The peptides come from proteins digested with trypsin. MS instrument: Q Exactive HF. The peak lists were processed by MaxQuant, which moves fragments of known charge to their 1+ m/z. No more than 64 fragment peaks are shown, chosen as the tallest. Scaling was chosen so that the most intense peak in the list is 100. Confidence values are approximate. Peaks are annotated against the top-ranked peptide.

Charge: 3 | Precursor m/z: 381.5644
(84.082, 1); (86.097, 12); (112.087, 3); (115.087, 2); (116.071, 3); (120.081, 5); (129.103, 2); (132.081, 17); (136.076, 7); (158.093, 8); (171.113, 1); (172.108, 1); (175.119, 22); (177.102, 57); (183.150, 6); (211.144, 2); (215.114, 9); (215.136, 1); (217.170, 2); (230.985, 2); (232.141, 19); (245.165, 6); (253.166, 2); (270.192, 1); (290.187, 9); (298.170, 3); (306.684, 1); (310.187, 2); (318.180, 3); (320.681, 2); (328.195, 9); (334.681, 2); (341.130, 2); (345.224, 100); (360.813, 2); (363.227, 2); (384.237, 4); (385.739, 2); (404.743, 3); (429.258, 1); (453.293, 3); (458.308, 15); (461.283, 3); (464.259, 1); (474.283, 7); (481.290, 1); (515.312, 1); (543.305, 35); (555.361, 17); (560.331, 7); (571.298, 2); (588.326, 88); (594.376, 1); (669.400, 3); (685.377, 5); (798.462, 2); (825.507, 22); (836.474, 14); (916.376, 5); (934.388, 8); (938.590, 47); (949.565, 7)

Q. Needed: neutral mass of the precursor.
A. With 1.00728 as the proton mass, (m/z − 1.00728) × 3 = 1141.671 Da.

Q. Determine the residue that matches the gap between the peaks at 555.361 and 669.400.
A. Measured gap 114.039 versus residue mass 114.043: a match to asparagine (N).

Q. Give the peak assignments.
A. y1 = 175.119, y2 = 232.141, y3 = 345.224, y4 = 458.308, y5 = 555.361, y6 = 669.400, y7 = 825.507, y8 = 938.590, b2 = 318.180, b3 = 474.283, b4 = 588.326, b5 = 685.377, b6 = 798.462, y1-NH3 = 158.093, y2-NH3 = 215.114, y3-NH3 = 328.195, y7-NH3^2+ = 404.743, y8-NH3^2+ = 461.283, b4-NH3 = 571.298, b5-NH3^2+ = 334.681, a1 = 177.102, a2 = 290.187, a4 = 560.331, internal LG = 171.113, internal PL-CO = 183.150, internal PL = 211.144, internal IR = 270.192, internal IRN = 384.237, internal IRNP = 481.290, imm L/I = 86.097, imm R-NH3 = 112.087, imm F = 120.081

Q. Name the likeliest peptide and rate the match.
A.
1. [Carbamidomethyl]-FIRNPLLGR: 0.85
2. other: 0.15

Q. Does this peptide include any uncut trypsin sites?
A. Count: 1. Location: after R3.

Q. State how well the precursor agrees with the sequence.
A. Since the calculated m/z is 381.5646, the error works out to -0.6 ppm.